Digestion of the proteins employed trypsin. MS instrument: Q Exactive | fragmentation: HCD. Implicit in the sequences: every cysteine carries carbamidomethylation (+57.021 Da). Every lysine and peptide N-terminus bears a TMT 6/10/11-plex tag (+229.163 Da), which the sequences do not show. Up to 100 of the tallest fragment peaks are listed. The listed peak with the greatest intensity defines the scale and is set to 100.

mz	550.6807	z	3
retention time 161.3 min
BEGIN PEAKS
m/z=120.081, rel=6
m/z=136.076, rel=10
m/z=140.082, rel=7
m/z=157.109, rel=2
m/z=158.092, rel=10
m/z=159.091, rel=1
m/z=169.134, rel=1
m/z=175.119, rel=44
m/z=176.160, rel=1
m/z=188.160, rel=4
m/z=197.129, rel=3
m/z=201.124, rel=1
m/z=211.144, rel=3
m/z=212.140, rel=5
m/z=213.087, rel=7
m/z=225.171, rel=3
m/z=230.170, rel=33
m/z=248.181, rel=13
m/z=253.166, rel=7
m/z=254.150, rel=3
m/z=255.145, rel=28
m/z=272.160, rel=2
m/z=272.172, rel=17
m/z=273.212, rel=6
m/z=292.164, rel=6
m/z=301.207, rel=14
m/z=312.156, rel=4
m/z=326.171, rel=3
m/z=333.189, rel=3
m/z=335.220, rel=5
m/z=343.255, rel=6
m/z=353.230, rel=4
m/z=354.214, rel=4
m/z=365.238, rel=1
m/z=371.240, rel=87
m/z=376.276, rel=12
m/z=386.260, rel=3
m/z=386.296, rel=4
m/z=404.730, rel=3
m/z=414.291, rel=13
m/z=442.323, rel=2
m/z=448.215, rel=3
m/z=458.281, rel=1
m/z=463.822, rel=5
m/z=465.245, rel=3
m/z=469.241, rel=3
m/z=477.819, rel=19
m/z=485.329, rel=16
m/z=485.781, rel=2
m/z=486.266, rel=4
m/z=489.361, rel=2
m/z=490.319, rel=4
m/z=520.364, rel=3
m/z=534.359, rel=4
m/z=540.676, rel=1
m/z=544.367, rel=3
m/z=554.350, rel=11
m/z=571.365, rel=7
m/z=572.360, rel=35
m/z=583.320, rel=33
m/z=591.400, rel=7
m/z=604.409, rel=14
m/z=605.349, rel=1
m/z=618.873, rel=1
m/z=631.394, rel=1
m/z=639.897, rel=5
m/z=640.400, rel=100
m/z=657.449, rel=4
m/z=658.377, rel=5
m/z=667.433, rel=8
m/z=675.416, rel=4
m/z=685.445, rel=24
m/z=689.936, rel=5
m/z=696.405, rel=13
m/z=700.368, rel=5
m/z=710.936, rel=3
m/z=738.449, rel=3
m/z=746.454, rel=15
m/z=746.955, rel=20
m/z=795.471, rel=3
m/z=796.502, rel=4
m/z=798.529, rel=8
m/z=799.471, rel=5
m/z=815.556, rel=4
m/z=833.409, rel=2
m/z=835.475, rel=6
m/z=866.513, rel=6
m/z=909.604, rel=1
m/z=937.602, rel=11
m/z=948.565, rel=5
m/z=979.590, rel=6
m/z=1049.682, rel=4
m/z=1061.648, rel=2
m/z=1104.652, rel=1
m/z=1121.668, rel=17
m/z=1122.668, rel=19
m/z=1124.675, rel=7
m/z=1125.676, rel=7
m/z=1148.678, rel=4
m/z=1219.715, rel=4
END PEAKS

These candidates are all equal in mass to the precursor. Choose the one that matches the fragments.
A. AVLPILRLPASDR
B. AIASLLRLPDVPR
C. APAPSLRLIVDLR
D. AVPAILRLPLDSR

Pick B, AIASLLRLPDVPR.

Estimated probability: 0.99
Assigned peaks: 157.109 = y(1)-H2O, 158.092 = y(1)-NH3, 169.134 = internal VP-CO, 175.119 = y(1), 197.129 = internal VP, 201.124 = internal SL, 211.144 = internal LP, 213.087 = internal PD, 230.170 = intact tag, 254.150 = internal IAS-H2O, 255.145 = y(2)-NH3, 272.160 = internal IAS, 272.172 = y(2), 273.212 = a(1), 292.164 = y(5)^2+, 301.207 = b(1), 312.156 = internal PDV, 326.171 = internal LPD, 353.230 = y(3)-H2O, 354.214 = y(3)-NH3, 371.240 = y(3), 386.296 = a(2), 414.291 = b(2), 469.241 = y(4)-NH3, 477.819 = b(7)^2+, 485.329 = b(3), 486.266 = y(4), 534.359 = b(8)^2+, 544.367 = a(4), 554.350 = b(4)-H2O, 572.360 = b(4), 583.320 = y(5), 618.873 = y(11)^2+, 631.394 = b(10)-H2O^2+, 640.400 = b(10)^2+, 657.449 = a(5), 667.433 = b(5)-H2O, 675.416 = y(12)^2+, 685.445 = b(5), 689.936 = b(11)^2+, 696.405 = y(6), 798.529 = b(6), 835.475 = y(7)-NH3, 937.602 = b(7)-NH3, 948.565 = y(8)-NH3, 1061.648 = y(9)-NH3, 1148.678 = y(10)-NH3, 1219.715 = y(11)-NH3